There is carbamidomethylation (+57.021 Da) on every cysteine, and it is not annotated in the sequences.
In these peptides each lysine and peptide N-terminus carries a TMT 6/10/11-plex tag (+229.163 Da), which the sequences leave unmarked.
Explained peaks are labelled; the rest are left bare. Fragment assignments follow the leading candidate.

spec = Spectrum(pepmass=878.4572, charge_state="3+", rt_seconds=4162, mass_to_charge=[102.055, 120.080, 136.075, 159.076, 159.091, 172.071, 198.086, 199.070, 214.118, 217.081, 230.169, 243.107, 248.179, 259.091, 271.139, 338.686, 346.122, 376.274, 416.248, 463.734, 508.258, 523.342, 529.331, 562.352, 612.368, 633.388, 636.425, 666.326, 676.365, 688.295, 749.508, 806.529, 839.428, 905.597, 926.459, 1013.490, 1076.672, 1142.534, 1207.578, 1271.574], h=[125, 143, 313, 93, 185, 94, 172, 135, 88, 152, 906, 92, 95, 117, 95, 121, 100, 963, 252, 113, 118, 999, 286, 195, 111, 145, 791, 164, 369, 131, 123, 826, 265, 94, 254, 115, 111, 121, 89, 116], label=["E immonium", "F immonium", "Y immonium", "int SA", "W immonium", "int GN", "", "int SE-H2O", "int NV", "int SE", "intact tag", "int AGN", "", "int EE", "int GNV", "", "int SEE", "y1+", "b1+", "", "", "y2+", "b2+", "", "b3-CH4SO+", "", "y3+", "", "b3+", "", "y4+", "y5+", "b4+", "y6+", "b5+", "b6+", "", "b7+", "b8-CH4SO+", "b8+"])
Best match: WIM(+15.99)YSSEEAGSAGNVGIIFK (near certain)
Modifications: oxidation on M3
Molecular formula: C114[13C]8H187N25[15N]2O35S
Bond coverage: 14 of 19
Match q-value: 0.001
Observed mass: 2632.350 Da

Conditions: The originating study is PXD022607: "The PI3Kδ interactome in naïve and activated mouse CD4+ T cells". Source species: Mus musculus. Sample details: material: CD4+ T cell blasts; extract: streptavidin affinity purification; mixed: p110δ-AviTag vs control pull-down, unstimulated vs TCR-stimulated. Digested with trypsin. These are HCD spectra acquired on Q Exactive Plus.